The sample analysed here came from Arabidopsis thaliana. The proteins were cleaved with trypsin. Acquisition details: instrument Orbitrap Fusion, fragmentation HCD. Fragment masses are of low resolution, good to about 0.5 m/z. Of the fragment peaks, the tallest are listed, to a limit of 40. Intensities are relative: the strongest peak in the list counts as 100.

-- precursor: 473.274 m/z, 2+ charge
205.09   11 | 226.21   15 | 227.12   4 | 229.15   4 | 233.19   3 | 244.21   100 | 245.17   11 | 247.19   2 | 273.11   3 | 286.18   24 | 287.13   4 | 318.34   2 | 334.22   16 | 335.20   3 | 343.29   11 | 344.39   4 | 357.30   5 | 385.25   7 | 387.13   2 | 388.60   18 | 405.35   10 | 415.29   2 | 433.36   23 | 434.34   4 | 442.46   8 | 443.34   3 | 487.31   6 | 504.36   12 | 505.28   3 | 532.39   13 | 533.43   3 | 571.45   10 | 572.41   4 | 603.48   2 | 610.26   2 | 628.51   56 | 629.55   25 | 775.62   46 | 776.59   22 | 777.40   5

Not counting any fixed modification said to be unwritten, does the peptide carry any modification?
None.

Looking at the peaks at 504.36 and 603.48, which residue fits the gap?
Taking the difference yields 99.12, in agreement with valine (V), residue mass 99.07.

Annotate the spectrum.
y2 244.21, y3 343.29, y4 442.46, y5 571.45, y5++ 286.18, y6 628.51, y7 775.62, y7++ 388.60, b3 318.34, b5 504.36, b6 603.48, y2-H2O 226.21, b4-H2O 357.30, y4 isotope 443.34, b5 isotope 505.28, y5 isotope 572.41, y6 isotope 629.55, y7 isotope 776.59

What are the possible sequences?
GLFGEVVPK
ID confidence: confident
Next best: n/a